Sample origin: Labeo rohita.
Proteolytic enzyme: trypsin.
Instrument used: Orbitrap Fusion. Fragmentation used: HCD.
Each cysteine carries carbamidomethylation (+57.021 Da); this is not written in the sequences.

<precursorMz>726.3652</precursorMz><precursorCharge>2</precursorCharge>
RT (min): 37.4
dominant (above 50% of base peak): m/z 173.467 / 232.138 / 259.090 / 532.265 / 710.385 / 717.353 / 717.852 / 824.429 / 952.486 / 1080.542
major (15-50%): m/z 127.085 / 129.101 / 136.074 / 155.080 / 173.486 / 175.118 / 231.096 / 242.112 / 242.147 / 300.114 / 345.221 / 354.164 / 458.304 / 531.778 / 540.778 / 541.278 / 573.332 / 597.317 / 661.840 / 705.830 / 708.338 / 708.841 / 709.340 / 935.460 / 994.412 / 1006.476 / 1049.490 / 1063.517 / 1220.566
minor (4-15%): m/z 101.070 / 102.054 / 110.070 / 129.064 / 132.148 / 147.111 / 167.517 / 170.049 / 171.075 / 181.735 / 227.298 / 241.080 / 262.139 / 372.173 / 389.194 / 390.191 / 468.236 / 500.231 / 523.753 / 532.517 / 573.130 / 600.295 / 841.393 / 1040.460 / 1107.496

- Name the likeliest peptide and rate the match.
  EEIQQNHDLIGR
Confidence in the match: very high, 99%

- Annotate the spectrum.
  y1 at 175.118, y2 at 232.138, y3 at 345.221, y4 at 458.304, y5 at 573.332, y6 at 710.385, y7 at 824.429, y8 at 952.486, y9 at 1080.542, y9²⁺ at 540.778, y10²⁺ at 597.317, y11²⁺ at 661.840, b2 at 259.090, b3 at 372.173, b4 at 500.231, b8 at 994.412, b9 at 1107.496, y8-NH3 at 935.460, y8-NH3²⁺ at 468.236, y9-NH3 at 1063.517, y9-NH3²⁺ at 532.265, b2-H2O at 241.080, b3-H2O at 354.164, a1 at 102.054, a2 at 231.096, prec-H2O²⁺ at 717.353, prec-NH3²⁺ at 717.852, int(IQ) at 242.147, immonium Q at 101.070, immonium H at 110.070